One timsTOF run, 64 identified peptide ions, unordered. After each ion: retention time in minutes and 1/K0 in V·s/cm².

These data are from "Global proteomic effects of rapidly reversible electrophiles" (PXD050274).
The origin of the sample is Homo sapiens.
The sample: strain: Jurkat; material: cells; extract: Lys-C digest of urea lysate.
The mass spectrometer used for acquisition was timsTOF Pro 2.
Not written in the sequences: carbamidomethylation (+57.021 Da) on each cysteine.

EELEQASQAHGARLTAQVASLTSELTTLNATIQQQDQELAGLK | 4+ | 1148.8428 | 48.6 min | 1.054
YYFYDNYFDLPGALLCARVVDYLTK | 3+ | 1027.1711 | 55.1 min | 1.050
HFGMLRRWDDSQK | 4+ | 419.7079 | 24.1 min | 0.731
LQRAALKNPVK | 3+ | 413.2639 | 17.5 min | 0.776
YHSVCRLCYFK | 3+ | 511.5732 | 24.0 min | 0.778
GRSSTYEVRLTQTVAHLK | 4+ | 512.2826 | 27.1 min | 0.795
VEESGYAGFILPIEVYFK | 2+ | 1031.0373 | 53.8 min | 1.179
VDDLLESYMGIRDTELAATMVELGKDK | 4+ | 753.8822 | 46.6 min | 0.997
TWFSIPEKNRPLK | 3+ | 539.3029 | 29.5 min | 0.807
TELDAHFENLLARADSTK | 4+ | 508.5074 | 34.9 min | 0.813
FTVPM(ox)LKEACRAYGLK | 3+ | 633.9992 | 31.0 min | 0.885
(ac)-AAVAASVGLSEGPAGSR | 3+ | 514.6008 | 26.3 min | 0.757
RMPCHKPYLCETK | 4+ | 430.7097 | 16.2 min | 0.737
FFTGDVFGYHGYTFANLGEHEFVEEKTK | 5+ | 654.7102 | 39.9 min | 0.886
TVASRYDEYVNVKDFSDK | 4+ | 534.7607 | 28.9 min | 0.803
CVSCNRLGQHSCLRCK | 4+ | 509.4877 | 15.9 min | 0.781
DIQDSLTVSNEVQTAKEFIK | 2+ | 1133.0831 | 40.2 min | 1.260
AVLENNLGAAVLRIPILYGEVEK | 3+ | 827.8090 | 47.6 min | 0.950
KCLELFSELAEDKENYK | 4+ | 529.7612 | 33.1 min | 0.778
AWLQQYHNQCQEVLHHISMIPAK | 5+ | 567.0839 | 34.8 min | 0.831
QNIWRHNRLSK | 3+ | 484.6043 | 16.7 min | 0.739
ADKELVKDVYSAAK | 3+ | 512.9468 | 24.1 min | 0.843
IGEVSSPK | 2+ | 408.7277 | 17.2 min | 0.761
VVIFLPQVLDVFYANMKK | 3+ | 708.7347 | 54.6 min | 0.965
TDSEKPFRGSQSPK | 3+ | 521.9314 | 13.9 min | 0.799
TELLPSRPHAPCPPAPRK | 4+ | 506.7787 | 22.3 min | 0.818
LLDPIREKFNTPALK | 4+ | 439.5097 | 32.0 min | 0.752
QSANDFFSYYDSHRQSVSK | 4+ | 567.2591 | 29.9 min | 0.784
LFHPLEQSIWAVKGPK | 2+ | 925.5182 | 33.8 min | 1.132
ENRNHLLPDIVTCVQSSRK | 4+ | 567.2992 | 29.4 min | 0.856
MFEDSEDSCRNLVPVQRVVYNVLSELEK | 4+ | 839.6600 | 53.3 min | 0.867
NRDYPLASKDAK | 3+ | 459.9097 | 15.7 min | 0.737
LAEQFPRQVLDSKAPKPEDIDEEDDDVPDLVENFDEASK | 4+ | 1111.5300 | 38.9 min | 0.968
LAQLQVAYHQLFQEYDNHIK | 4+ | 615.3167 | 39.0 min | 0.842
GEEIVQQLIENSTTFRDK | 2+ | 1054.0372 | 41.0 min | 1.213
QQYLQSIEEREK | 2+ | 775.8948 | 24.9 min | 1.031
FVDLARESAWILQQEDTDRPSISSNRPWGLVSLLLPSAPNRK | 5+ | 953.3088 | 48.3 min | 1.120
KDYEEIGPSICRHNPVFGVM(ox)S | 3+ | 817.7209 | 30.8 min | 0.922
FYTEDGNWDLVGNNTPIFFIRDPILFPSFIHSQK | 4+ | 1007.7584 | 52.7 min | 1.050
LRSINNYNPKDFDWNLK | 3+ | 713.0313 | 32.8 min | 0.933
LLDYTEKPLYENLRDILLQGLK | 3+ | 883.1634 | 49.0 min | 1.117
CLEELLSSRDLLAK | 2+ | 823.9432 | 37.7 min | 1.092
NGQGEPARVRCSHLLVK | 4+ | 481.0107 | 18.7 min | 0.765
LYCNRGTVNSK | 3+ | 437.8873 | 14.4 min | 0.711
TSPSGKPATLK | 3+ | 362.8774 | 13.8 min | 0.730
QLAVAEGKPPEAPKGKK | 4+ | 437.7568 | 17.4 min | 0.818
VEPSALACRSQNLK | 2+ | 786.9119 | 22.1 min | 1.070
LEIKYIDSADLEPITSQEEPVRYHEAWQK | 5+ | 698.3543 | 35.9 min | 0.953
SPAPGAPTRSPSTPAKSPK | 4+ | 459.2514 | 15.7 min | 0.782
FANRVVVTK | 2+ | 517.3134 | 19.1 min | 0.847
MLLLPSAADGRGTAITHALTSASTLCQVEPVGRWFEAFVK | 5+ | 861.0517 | 50.1 min | 1.027
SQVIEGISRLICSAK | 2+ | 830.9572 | 38.0 min | 1.125
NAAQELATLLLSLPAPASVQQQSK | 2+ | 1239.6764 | 55.1 min | 1.265
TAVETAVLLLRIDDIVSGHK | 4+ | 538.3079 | 46.8 min | 0.773
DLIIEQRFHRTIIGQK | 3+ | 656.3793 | 29.5 min | 0.873
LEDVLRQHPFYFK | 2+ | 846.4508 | 32.5 min | 1.093
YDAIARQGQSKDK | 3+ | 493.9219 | 13.5 min | 0.736
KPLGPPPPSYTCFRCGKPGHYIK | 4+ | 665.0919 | 24.3 min | 0.924
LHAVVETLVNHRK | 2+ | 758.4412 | 21.6 min | 1.032
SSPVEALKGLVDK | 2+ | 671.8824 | 35.3 min | 0.969
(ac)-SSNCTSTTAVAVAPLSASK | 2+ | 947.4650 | 31.8 min | 1.230
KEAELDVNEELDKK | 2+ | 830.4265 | 22.6 min | 1.044
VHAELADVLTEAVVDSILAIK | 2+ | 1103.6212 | 56.7 min | 1.241
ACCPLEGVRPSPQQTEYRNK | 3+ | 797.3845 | 23.0 min | 0.936